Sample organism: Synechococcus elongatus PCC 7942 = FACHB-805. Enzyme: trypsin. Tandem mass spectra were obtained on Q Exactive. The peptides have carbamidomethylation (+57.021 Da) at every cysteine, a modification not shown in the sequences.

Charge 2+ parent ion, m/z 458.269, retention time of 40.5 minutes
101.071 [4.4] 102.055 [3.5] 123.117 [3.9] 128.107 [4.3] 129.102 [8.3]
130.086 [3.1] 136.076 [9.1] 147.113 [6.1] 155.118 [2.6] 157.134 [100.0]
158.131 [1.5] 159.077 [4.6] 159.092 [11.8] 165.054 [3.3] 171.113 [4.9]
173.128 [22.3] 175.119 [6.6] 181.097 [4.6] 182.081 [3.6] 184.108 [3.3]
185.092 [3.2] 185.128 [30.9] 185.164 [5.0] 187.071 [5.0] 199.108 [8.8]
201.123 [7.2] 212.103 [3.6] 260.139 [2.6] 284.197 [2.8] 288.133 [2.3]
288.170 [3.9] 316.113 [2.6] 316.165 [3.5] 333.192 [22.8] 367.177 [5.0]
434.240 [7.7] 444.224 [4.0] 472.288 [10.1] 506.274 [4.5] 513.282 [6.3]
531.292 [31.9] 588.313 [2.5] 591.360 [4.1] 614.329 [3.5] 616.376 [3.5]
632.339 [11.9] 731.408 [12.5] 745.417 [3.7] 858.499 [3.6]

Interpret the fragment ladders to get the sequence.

The precursor has m/z 458.269 and charge 2+, which gives a neutral mass of 914.523 Da.

Series: y; read from: C-terminus; start: water plus a proton (19.018):
y1 147.113: +128.095 = K
y2 333.192: +186.079 = W
y3 434.240: +101.048 = T
y4 531.292: +97.052 = P
y5 632.339: +101.047 = T
y6 731.408: +99.069 = V
Spacing between the final y ion and MH+: 184.12 = maybe A + L/I; order not shown

b ions in order from the N-terminus, measured from a proton (1.007):
b2 185.128: +184.121 = maybe A + L/I; order not shown
b3 284.197: +99.069 = V

Together the steps give {184.121}VTPTWK, with each open stretch written as its mass.

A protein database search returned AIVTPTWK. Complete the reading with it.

Gap 184.121 -> AI (184.121)
The whole peptide comes to 914.523 Da, against 914.523 measured.

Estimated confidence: confident
Fragment matches: {"y1-18": 129.102, "y1-17": 130.086, "y1": 147.113, "a2": 157.134, "W immonium": 159.092, "internal TP-28": 171.113, "internal VT-28": 173.128, "internal TP-18": 181.097, "b2": 185.128, "internal TP": 199.108, "internal VT": 201.123, "internal TW-28": 260.139, "b3": 284.197, "internal TW": 288.133, "y2-17": 316.165, "y2": 333.192, "y3": 434.240, "y4-18": 513.282, "y4": 531.292, "y5-18": 614.329, "y5": 632.339, "y6": 731.408}